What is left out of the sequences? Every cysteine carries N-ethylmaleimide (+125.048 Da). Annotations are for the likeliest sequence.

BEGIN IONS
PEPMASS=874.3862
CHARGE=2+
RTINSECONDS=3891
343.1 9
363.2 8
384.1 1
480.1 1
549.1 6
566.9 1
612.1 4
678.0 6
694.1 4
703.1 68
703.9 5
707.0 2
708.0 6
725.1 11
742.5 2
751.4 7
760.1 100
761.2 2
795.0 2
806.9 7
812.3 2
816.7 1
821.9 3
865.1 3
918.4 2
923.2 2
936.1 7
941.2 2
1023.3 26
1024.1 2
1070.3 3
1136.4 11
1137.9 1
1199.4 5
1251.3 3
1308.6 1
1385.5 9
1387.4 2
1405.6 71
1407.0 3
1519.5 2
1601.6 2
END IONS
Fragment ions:
  363.2 y3 +SEK
  549.1 y4 +W
  678.0 y5 +E
  936.1 y7 +EE
  1023.3 y8 +S
  1136.4 y9 +L
  1251.3 y10 +D
  1405.6 y12 +PG
  703.1 y12^2
  760.1 y13^2 +N
  343.1 b3 +DIN
  612.1 b6 +PGD
  725.1 b7 +L
  812.3 b8 +S
  941.2 b9 +E
  1070.3 b10 +E
  1199.4 b11 +E
  1385.5 b12 +W
  1601.6 b14 +SE
  918.4 y7-H2O
  1387.4 y12-H2O
  751.4 y13-H2O^2
  480.1 b5-NH3
  708.0 b7-NH3
  923.2 b9-H2O
Hits: {"DINPGDLSEEEWSEK": 0.99}
Chemical formula: C74H110N18O31 | Monoisotopic mass: 1746.7584 Da | Precursor mass error: -0.3 ppm | Explained intensity: 90% | Backbone bonds with an ion: 11 of 14 | Neutral mass: 1746.758 Da | Residues the ladder does not order: D1-I2, P4-G5, S13-E14

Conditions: Digestion of the proteins employed trypsin. Which instrument and fragmentation? Orbitrap Fusion Lumos and CID. Expect fragment mass errors of up to 0.5 m/z.